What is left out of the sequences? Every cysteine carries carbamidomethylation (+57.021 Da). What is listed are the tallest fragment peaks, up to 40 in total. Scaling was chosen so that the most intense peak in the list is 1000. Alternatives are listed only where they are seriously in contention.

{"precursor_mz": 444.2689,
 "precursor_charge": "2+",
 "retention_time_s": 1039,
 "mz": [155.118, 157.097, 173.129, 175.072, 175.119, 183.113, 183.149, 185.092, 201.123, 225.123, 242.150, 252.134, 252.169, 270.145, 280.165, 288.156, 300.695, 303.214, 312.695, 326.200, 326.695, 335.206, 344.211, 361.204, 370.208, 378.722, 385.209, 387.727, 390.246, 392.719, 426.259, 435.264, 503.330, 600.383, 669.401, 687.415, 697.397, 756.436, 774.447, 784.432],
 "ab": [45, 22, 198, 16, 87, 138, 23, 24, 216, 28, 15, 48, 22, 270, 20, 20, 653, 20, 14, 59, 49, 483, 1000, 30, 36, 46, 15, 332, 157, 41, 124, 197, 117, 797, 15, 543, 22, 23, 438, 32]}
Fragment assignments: 175.119 is y1, 303.214 is y2, 390.246 is y3, 503.330 is y4, 252.169 is y4(2+), 600.383 is y5, 300.695 is y5(2+), 687.415 is y6, 344.211 is y6(2+), 774.447 is y7, 387.727 is y7(2+), 201.123 is b2, 288.156 is b3, 385.209 is b4, 669.401 is y6-H2O, 335.206 is y6-H2O(2+), 756.436 is y7-H2O, 378.722 is y7-H2O(2+), 183.113 is b2-H2O, 270.145 is b3-H2O, 173.129 is a2, 435.264 is precursor-H2O(2+), 157.097 is int. SP-CO, 175.072 is int. SS, 185.092 is int. SP
Ranking:
- LSSPISKR	very strong
Mods: none | Calculated mass: 886.5236 Da | Intensity explained: 91%

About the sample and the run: Experimental condition: run type: standard. Fragmentation method: HCD. These are synthetic peptides, not a digest.